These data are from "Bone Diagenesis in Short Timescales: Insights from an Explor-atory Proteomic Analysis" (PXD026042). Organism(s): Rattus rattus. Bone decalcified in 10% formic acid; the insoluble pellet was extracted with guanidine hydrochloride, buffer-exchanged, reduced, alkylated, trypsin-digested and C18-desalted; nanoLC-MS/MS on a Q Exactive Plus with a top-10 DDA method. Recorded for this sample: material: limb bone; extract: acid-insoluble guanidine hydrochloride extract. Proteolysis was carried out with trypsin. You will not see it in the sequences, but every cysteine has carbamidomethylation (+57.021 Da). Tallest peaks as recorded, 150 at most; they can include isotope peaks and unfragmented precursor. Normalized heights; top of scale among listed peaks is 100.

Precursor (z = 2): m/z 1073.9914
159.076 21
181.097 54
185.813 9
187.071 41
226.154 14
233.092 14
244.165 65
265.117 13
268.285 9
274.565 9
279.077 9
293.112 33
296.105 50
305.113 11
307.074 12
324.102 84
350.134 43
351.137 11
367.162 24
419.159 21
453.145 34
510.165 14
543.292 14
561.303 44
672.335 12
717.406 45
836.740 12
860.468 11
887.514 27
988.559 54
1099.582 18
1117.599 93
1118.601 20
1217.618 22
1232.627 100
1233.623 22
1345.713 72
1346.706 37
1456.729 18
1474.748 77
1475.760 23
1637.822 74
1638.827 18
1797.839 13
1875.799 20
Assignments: y2 244.17, y5 561.30, y6 717.41, y8 887.51, y9 988.56, y10 1117.60, y11 1232.63, y12 1345.71, y13 1474.75, y14 1637.82, y15 1797.84, b2 187.07, b3 350.13, b4 510.17, y2-18 226.15, y10-18 1099.58, y13-18 1456.73, a2 159.08, int EY-28 265.12, int EY 293.11, int YC-28 296.11, int YC 324.10, int EYC 453.15, b3 isotope 351.14, y10 isotope 1118.60, y11 isotope 1233.62, y12 isotope 1346.71, y13 isotope 1475.76, y14 isotope 1638.83
Peptide: GEYCYELDETAVRPGYPK (confidence 99%)
PTMs: only the fixed ones
Calculated monoisotopic mass: 2145.9677 Da
Error: +0.2 ppm
Explained intensity: 82%
Backbone bonds with an ion: 12 of 17
From protein: Aa1018 (Vtn, Q7TQ11)
Position in protein: 184-201
Precursor neutral mass: 2145.968 Da
Order not fixed by the main ion series: G1-E2, A11-V12, P14-Y16, P17-K18